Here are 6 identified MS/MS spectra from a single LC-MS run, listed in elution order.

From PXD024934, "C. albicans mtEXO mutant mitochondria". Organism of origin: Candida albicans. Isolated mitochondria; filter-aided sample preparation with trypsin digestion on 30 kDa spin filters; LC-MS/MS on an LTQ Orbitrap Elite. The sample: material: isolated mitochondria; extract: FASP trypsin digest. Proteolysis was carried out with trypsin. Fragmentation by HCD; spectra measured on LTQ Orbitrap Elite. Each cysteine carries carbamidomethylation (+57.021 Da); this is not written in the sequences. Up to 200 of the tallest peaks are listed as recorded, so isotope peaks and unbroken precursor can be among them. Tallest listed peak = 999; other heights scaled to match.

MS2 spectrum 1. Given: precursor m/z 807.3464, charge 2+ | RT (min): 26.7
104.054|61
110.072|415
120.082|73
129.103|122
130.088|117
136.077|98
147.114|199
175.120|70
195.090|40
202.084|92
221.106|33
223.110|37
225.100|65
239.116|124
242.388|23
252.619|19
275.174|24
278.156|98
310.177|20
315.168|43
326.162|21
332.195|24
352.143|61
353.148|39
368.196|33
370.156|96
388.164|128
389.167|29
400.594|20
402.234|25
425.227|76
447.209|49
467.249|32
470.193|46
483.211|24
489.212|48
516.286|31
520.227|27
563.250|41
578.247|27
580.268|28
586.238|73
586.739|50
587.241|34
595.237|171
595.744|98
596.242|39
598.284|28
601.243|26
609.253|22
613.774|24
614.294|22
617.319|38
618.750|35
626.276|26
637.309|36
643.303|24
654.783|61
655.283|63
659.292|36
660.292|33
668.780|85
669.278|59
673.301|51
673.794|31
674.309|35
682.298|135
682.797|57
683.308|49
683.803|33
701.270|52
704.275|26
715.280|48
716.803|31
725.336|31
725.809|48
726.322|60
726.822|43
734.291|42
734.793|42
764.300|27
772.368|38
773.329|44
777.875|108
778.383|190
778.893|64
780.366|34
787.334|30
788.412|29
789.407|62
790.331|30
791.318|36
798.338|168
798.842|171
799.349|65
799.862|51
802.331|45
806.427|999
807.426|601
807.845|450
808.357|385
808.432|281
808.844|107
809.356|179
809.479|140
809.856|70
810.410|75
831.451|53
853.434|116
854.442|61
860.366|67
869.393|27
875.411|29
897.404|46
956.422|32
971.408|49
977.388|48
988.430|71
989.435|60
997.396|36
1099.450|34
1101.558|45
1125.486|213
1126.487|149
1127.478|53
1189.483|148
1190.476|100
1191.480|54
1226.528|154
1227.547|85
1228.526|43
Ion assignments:
147.114 y1
278.156 y2
425.227 y3
659.292 y5
773.329 y6
860.366 y7
988.430 y8
1125.486 y9
563.250 y9++
1226.528 y10
613.774 y10++
682.298 y11++
725.809 y12++
388.164 b3
489.212 b4
626.276 b5
1189.483 b10
595.237 b10++
668.780 b11++
734.291 b12++
129.103 y1-H2O
130.088 y1-NH3
971.408 y8-NH3
673.301 y11-H2O++
673.794 y11-NH3++
716.803 y12-H2O++
370.156 b3-H2O
586.238 b10-H2O++
223.110 a2
798.338 precursor-H2O++
202.084 internal SN
221.106 internal HT-H2O
225.100 internal SH
239.116 internal HT
104.054 imm M
110.072 imm H
120.082 imm F
136.077 imm Y
389.167 b3 M+1
586.739 b10-H2O++ M+1
587.241 b10-H2O++ M+2
595.744 b10++ M+1
596.242 b10++ M+2
669.278 b11++ M+1
682.797 y11++ M+1
734.793 b12++ M+1
798.842 precursor-H2O++ M+1
799.349 precursor-H2O++ M+2
989.435 y8 M+1
1126.487 y9 M+1
Best candidate: YSHTHQSNPDFMK plus a sodium ion in place of a proton (+21.982 Da), site not determined
Assignment confidence: fairly high
Also possible: none
Organism: Candida albicans

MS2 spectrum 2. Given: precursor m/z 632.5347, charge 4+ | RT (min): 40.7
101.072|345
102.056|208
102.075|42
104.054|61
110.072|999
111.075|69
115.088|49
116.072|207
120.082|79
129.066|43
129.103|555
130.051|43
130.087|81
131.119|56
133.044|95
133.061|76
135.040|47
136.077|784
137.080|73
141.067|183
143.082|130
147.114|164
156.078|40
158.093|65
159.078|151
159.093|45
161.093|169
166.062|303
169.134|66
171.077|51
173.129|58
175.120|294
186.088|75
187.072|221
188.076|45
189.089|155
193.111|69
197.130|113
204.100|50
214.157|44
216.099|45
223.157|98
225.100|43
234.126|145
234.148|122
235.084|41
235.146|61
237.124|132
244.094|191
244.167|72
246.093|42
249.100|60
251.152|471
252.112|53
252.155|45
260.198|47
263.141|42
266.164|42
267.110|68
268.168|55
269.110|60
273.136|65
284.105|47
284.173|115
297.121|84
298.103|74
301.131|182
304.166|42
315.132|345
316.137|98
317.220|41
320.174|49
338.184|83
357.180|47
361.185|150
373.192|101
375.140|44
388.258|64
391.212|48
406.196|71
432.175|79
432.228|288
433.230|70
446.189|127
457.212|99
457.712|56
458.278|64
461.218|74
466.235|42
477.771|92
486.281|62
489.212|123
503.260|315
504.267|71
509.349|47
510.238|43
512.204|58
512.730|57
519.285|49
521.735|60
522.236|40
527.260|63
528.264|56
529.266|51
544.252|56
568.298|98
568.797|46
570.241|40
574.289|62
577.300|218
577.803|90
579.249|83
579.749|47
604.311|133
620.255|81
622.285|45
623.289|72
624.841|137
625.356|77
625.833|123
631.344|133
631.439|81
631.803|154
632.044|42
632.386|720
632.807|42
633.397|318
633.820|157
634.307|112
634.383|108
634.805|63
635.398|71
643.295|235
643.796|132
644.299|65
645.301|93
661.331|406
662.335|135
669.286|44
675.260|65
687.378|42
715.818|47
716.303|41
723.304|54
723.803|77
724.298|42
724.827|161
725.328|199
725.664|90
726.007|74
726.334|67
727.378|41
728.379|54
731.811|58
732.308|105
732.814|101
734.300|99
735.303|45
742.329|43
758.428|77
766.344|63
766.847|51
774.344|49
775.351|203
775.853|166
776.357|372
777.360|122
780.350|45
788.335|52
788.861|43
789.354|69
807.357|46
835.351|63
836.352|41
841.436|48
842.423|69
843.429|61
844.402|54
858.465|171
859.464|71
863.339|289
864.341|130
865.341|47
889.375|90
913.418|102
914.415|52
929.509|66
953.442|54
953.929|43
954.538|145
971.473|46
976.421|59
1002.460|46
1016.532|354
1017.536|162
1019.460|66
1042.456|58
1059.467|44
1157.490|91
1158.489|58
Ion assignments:
175.120 y1
304.166 y2
361.185 y3
432.228 y4
503.260 y5
604.311 y6
661.331 y7
776.357 y8
913.418 y9
457.212 y9++
1042.456 y10
521.735 y10++
1157.490 y11
579.249 y11++
643.295 y12++
724.827 y13++
775.351 y14++
953.442 y17++
725.328 y19+++
544.252 y19++++
189.089 b2
489.212 b4
620.255 b5
734.300 b6
863.339 b7
432.175 b7++
976.421 b8
742.329 b12++
158.093 y1-NH3
512.730 y10-H2O++
570.241 y11-H2O++
715.818 y13-H2O++
766.344 y14-H2O++
171.077 b2-H2O
1059.467 b9-H2O
161.093 a2
461.218 a4
835.351 a7
101.072 internal AG-CO
115.088 internal AA-CO
129.066 internal AG
141.067 internal GT-H2O
143.082 internal AA
159.078 internal GT
187.072 internal GE
216.099 internal NE-CO
244.094 internal NE
246.093 internal MN
249.100 internal EH-H2O
267.110 internal EH
269.110 internal HM
273.136 internal YH-CO
301.131 internal YH
357.180 internal NEL
102.056 imm E
104.054 imm M
110.072 imm H
136.077 imm Y
102.075 internal AG-CO M+1
111.075 imm H M+1
137.080 imm Y M+1
188.076 internal GE M+1
433.230 y4 M+1
457.712 y9++ M+1
504.267 y5 M+1
522.236 y10++ M+1
579.749 y11++ M+1
643.796 y12++ M+1
644.299 y12++ M+2
662.335 y7 M+1
725.664 y19+++ M+1
735.303 b6 M+1
766.847 y14-H2O++ M+1
775.853 y14++ M+1
777.360 y8 M+1
836.352 a7 M+1
864.341 b7 M+1
865.341 b7 M+2
914.415 y9 M+1
1158.489 y11 M+1
Best candidate: STYHMNELTYKDEHDGTAAGER selected as M+2
Assignment confidence: high
Also possible: none
Calculated mass: 2524.0925 Da | Cleavages seen: 20 of 21 | Organism: Candida albicans | Order taken from the database: S1-T2

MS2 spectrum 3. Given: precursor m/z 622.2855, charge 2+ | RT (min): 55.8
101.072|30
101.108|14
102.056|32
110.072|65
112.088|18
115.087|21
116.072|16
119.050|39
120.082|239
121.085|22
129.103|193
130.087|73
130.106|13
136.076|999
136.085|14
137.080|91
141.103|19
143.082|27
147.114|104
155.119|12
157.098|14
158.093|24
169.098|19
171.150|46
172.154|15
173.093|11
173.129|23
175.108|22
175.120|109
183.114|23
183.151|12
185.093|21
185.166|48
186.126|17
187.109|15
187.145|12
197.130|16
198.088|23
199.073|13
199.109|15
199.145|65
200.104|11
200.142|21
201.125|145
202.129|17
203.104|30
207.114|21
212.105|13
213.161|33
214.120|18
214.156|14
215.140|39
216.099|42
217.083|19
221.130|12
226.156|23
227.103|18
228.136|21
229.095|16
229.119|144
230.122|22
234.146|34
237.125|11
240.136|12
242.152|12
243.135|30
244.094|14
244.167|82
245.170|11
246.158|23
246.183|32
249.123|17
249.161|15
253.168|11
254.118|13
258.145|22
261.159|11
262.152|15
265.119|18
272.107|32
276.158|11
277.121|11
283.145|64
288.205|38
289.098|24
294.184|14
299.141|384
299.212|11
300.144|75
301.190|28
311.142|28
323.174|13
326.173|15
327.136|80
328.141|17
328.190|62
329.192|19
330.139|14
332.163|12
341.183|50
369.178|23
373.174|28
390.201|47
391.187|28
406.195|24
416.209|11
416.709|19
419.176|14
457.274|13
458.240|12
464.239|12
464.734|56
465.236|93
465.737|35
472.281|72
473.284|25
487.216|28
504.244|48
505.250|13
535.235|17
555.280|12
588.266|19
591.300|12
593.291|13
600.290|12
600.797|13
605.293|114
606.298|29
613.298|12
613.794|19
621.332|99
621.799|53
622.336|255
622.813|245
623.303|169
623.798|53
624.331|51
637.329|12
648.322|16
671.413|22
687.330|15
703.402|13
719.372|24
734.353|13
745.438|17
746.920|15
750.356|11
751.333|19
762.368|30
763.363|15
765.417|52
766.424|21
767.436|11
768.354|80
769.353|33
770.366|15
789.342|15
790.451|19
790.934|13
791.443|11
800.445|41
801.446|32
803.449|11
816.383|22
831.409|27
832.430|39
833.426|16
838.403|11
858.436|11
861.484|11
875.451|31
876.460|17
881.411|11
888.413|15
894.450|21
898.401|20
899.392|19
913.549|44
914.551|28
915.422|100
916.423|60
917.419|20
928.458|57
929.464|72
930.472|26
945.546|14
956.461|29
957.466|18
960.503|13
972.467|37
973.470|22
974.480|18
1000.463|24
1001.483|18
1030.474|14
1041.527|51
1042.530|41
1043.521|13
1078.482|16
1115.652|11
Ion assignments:
147.114 y1
276.158 y2
390.201 y3
504.244 y4
605.293 y5
768.354 y6
915.422 y7
1078.482 y8
327.136 b2
129.103 y1-H2O
130.087 y1-NH3
258.145 y2-H2O
373.174 y3-NH3
487.216 y4-NH3
588.266 y5-NH3
751.333 y6-NH3
898.401 y7-NH3
299.141 a2
198.088 internal TN-H2O
216.099 internal TN
229.095 internal NN
237.125 internal YT-CO
244.094 internal NE
265.119 internal YT
283.145 internal YF-CO
311.142 internal YF
101.108 imm K
102.056 imm E
120.082 imm F
136.076 imm Y
121.085 imm F M+1
130.106 y1-H2O M+1
137.080 imm Y M+1
300.144 a2 M+1
328.141 b2 M+1
505.250 y4 M+1
606.298 y5 M+1
769.353 y6 M+1
916.423 y7 M+1
917.419 y7 M+2
Best candidate: YYFYTNNEK selected as M+2
Assignment confidence: high
Also possible: none
Calculated mass: 1240.5401 Da | Cleavages seen: 8 of 8 | Order taken from the database: none

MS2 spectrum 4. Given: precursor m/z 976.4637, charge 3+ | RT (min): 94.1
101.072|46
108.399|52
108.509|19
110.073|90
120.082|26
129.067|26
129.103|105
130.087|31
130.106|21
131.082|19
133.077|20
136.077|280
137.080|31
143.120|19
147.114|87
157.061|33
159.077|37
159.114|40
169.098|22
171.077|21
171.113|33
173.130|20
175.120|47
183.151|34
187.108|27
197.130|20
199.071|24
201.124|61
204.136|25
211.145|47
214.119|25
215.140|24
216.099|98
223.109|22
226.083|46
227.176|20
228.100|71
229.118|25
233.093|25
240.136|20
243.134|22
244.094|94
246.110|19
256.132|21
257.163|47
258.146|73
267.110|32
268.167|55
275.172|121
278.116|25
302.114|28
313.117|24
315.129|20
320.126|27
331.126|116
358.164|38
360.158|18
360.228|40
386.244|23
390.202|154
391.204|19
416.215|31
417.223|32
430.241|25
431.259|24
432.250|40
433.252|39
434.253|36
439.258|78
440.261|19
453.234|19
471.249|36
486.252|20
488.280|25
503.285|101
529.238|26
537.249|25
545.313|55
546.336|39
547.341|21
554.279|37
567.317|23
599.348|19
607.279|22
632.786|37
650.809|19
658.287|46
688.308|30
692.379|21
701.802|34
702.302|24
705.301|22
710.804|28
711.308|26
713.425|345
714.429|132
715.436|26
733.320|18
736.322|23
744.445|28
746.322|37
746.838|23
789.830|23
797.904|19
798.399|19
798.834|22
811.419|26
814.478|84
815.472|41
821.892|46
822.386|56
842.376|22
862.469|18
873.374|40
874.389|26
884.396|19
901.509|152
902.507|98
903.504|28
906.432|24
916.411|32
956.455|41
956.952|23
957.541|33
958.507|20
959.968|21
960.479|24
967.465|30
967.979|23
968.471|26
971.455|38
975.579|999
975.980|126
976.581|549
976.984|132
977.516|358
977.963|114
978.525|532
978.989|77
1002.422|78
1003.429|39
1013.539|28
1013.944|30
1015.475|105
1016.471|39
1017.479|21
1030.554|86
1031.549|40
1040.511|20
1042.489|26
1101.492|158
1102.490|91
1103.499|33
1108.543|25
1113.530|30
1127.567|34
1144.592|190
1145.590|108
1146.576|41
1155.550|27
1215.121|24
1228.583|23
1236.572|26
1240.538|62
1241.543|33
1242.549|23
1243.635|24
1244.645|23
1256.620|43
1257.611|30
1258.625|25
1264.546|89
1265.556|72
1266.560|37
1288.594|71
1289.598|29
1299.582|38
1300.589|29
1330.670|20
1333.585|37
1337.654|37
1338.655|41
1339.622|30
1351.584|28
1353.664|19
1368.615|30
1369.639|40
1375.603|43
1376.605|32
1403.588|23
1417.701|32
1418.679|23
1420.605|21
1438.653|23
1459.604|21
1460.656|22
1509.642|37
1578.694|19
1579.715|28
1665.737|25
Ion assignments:
147.114 y1
275.172 y2
390.202 y3
503.285 y4
713.425 y6
814.478 y7
901.509 y8
1030.554 y9
1144.592 y10
1330.670 y12
1417.701 y13
216.099 b2
331.126 b3
607.279 b5
736.322 b6
873.374 b7
1002.422 b8
1101.492 b9
1264.546 b10
632.786 b10++
1351.584 b11
1509.642 b13
798.834 b14++
842.376 b15++
129.103 y1-H2O
130.087 y1-NH3
257.163 y2-H2O
258.146 y2-NH3
486.252 y4-NH3
599.348 y5-NH3
1127.567 y10-NH3
199.071 b2-NH3
313.117 b3-H2O
1333.585 b11-H2O
1420.605 b12-H2O
710.804 b12-H2O++
746.322 b13-H2O++
1578.694 b14-H2O
789.830 b14-H2O++
1665.737 b15-H2O
131.082 internal SA-CO
159.077 internal SA
159.114 internal SV-CO
169.098 internal SV-H2O
183.151 internal PL-CO
187.108 internal SV
201.124 internal DI-CO
211.145 internal PL
214.119 internal VN
226.083 internal NE-H2O
227.176 internal LL
228.100 internal SSA-H2O
229.118 internal DI
244.094 internal NE
246.110 internal SSA
267.110 internal EH
439.258 internal PLLD
567.317 internal PLLDQ
101.072 imm Q
110.073 imm H
136.077 imm Y
130.106 y1-H2O M+1
137.080 imm Y M+1
391.204 y3 M+1
440.261 internal PLLD M+1
711.308 b12-H2O++ M+1
714.429 y6 M+1
715.436 y6 M+2
902.507 y8 M+1
903.504 y8 M+2
1003.429 b8 M+1
1031.549 y9 M+1
1102.490 b9 M+1
1103.499 b9 M+2
1145.590 y10 M+1
1265.556 b10 M+1
1266.560 b10 M+2
Best candidate: TNDIYEHEVYSSASSVNESTPLLDQK selected as M+1
Assignment confidence: high
Also possible: none
Calculated mass: 2925.3516 Da | Cleavages seen: 21 of 25 | Organism: Candida albicans | Order taken from the database: T1-N2, I4-Y5, S12-A13, P21-L22

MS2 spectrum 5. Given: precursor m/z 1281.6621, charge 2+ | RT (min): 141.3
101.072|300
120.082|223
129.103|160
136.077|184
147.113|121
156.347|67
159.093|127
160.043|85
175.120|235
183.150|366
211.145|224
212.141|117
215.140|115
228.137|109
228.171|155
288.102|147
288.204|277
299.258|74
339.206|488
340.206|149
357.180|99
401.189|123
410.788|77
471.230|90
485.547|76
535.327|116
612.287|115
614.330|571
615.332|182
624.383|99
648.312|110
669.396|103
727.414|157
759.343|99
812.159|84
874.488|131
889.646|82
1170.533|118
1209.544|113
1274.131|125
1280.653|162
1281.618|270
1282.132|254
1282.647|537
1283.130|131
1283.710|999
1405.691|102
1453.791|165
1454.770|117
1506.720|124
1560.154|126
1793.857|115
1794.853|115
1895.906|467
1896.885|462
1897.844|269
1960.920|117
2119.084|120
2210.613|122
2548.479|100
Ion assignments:
175.120 y1
288.204 y2
614.330 y5
727.414 y6
874.488 y7
1405.691 y12
1895.906 y16
215.140 b2
339.206 internal PLQ
101.072 imm Q
120.082 imm F
136.077 imm Y
340.206 internal PLQ M+1
615.332 y5 M+1
Best candidate: LTIPLQPYETNSQAMFIPNDLR selected as M+1
Assignment confidence: fairly high
Also possible: none
Calculated mass: 2560.2996 Da | Cleavages seen: 8 of 21 | Organism: Candida albicans | Order taken from the database: L1-T2, I3-Q6, P7-T10, N11-M15, P18-D20

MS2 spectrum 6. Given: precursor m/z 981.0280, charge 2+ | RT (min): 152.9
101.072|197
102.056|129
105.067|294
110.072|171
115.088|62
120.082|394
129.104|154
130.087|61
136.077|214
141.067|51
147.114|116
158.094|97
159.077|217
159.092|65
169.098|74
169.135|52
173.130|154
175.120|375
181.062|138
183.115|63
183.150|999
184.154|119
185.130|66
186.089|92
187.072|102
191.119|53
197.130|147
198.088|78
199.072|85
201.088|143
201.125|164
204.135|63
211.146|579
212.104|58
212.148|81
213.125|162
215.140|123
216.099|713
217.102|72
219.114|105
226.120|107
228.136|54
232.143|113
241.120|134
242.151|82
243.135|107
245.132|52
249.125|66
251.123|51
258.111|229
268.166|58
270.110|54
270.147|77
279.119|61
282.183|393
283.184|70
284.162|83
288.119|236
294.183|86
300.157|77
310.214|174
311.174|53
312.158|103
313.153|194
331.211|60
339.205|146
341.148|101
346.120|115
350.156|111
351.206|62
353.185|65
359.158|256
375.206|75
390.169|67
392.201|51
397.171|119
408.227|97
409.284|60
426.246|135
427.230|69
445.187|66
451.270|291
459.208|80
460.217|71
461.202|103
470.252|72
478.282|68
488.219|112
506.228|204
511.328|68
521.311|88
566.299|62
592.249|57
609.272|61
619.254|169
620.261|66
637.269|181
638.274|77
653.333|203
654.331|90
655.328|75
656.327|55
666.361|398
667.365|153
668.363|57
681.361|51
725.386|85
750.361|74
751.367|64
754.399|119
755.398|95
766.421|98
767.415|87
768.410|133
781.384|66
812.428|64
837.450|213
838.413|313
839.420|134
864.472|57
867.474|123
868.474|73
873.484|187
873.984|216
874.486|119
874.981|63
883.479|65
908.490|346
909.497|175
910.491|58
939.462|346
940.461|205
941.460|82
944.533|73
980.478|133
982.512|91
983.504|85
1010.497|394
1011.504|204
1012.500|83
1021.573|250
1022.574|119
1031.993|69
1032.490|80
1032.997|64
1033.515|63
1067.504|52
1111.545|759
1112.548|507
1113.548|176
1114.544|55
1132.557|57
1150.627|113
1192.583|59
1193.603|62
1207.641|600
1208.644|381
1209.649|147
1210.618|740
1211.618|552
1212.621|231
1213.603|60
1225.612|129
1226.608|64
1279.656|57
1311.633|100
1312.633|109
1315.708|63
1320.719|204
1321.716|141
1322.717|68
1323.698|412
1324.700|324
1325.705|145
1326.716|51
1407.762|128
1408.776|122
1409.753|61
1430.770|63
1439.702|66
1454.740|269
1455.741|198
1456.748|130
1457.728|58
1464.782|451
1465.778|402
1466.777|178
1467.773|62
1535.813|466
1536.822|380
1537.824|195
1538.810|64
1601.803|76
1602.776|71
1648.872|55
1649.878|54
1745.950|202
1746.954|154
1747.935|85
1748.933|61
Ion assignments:
175.120 y1
451.270 y3
566.299 y4
653.333 y5
766.421 y6
837.450 y7
908.490 y8
1021.573 y9
1150.627 y10
1207.641 y11
1320.719 y12
1407.762 y13
1464.782 y14
1535.813 y15
768.410 y15++
1745.950 y17
873.484 y17++
216.099 b2
313.153 b3
426.246 b4
158.094 y1-NH3
864.472 y17-H2O++
198.088 b2-H2O
199.072 b2-NH3
408.227 b4-H2O
242.151 internal IAG
282.183 internal PIA
300.157 internal LGE
339.205 internal QPI
101.072 imm Q
102.056 imm E
136.077 imm Y
217.102 b2 M+1
283.184 internal PIA M+1
654.331 y5 M+1
873.984 y17++ M+1
874.486 y17++ M+2
874.981 y17++ M+3
909.497 y8 M+1
1022.574 y9 M+1
1208.644 y11 M+1
1209.649 y11 M+2
1321.716 y12 M+1
1322.717 y12 M+2
1408.776 y13 M+1
1465.778 y14 M+1
1466.777 y14 M+2
1467.773 y14 M+3
1536.822 y15 M+1
1537.824 y15 M+2
1746.954 y17 M+1
Best candidate: SQPIAGSLGEIAALSDYIR
Assignment confidence: high
Also possible: none
Calculated mass: 1960.0266 Da | Cleavages seen: 16 of 18 | Organism: Candida albicans | Order taken from the database: S1-Q2, Y17-I18